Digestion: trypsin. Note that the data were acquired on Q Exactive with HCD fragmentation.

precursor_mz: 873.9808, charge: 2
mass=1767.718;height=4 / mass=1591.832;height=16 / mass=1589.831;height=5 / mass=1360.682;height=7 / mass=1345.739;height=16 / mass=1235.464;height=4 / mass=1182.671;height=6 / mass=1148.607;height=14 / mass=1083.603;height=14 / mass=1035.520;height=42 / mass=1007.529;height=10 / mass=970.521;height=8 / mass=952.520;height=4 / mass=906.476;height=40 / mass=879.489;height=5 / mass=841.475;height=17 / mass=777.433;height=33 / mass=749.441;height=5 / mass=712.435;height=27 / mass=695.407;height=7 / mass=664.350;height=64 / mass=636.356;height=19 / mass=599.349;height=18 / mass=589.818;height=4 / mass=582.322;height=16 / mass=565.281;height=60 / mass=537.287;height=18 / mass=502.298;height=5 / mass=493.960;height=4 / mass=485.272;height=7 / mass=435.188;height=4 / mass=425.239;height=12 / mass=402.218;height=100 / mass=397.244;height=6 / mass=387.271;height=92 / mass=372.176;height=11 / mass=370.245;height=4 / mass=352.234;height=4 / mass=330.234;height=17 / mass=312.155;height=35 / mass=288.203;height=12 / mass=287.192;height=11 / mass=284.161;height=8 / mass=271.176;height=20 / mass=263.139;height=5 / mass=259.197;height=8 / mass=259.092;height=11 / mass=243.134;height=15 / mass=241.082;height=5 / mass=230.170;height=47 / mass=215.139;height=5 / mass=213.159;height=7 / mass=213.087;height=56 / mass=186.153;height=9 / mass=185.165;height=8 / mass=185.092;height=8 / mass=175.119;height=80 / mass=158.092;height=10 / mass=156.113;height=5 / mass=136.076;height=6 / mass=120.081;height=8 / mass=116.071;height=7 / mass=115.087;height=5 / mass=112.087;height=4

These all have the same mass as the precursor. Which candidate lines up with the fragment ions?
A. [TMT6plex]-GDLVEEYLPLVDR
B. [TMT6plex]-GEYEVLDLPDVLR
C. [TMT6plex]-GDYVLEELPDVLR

Answer: C, [TMT6plex]-GDYVLEELPDVLR. In terms of matched b and y ions, the counts are 9 for A, 10 for B and 20 for C.

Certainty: 99%
Marked peaks:
402.218  b2
387.271  y3
175.119  y1
664.350  b4
565.281  b3
213.087  int. PD
230.170  cleaved tag
1035.520  b7
906.476  b6
312.155  int. PDV
777.433  b5
712.435  y6
271.176  y2-NH3
636.356  a4
537.287  a3
599.349  y5
841.475  y7
582.322  y5-NH3
1345.739  y11
243.134  int. LE
1148.607  b8
1083.603  y9
425.239  int. LPDV
288.203  y2
372.176  int. LEE
287.192  b1
259.092  int. EE
1007.529  a7
158.092  y1-NH3
970.521  y8
259.197  a1
185.165  int. VL-CO
185.092  int. PD-CO
695.407  y6-NH3
1360.682  b10
213.159  int. VL
485.272  y4-NH3
136.076  Imm-Y
1182.671  y10
749.441  a5
502.298  y4
215.139  int. LE-CO
263.139  int. YV
241.082  int. EE-H2O
112.087  Imm-R-NH3
370.245  y3-NH3